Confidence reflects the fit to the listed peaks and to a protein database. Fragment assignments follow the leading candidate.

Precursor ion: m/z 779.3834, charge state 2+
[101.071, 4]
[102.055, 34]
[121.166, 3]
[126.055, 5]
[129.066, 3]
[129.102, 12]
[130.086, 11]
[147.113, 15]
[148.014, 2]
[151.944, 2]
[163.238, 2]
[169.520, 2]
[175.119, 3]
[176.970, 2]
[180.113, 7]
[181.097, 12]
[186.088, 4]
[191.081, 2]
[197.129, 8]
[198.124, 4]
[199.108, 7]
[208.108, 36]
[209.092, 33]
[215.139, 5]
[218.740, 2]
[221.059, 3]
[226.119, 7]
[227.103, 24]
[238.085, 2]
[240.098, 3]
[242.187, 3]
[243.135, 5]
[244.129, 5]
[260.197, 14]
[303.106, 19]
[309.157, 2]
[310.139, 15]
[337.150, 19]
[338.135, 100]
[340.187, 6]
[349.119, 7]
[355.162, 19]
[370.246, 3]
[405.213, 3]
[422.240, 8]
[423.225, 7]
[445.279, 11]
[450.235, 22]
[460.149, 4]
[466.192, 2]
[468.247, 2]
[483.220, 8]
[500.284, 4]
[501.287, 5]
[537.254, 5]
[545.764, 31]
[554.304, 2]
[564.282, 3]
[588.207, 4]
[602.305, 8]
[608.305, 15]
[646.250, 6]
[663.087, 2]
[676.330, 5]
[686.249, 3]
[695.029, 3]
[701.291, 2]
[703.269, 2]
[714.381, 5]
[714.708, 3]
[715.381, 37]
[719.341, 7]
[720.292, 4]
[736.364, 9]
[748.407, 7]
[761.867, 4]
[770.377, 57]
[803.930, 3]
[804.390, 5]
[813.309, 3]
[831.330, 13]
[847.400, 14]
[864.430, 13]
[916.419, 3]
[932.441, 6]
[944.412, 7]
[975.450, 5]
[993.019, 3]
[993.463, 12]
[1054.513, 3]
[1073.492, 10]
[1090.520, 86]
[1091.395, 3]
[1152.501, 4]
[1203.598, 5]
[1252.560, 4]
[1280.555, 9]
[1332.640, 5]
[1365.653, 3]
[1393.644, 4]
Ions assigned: {"147.113": "y1 +K", "260.197": "y2 +L", "445.279": "y4 +GQ", "608.305": "y5 +M[Dioxidation]", "736.364": "y6 +Q", "864.430": "y7 +Q", "993.463": "y8 +E", "1090.520": "y9 +P", "545.764": "y9^2", "1203.598": "y10 +L", "602.305": "y10^2", "1332.640": "y11 +E", "226.119": "b2 +QP", "355.162": "b3 +E", "468.247": "b4 +L", "129.102": "y1-18", "130.086": "y1-17", "242.187": "y2-18", "370.246": "y3-18", "719.341": "y6-17", "847.400": "y7-17", "975.450": "y8-18", "1073.492": "y9-17", "537.254": "y9-17^2", "208.108": "b2-18", "209.092": "b2-17", "337.150": "b3-18", "338.135": "b3-17", "450.235": "b4-18", "676.330": "b6-18", "804.390": "b7-18", "932.441": "b8-18", "1152.501": "b10-18", "1280.555": "b11-18", "1393.644": "b12-18", "101.071": "a1", "198.124": "a2", "770.377": "precursor-18^2", "186.088": "GQ internal", "199.108": "PE-28 internal", "215.139": "EL-28 internal", "221.059": "M[Dioxidation]G internal", "227.103": "PE internal", "243.135": "EL internal", "340.187": "PEL internal", "349.119": "QM[Dioxidation]G internal", "483.220": "PEQQ internal", "646.250": "PEQQM[Dioxidation] internal", "703.269": "PEQQM[Dioxidation]G internal", "102.055": "immonium E"}
Assignment: QPELPEQQM[Dioxidation]GQLK - 90%
Molecular formula: C65H108N18O24S
Explained intensity: 74%
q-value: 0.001
Protein: Involucrin (IVL, P07476)
Observed mass: 1556.752 Da

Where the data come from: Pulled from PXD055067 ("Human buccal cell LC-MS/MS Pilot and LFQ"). organism=Homo sapiens. The sample: material: buccal epithelial cells; clinical group: schizophrenia. The protease used was trypsin. Acquired on Q Exactive HF-X with HCD.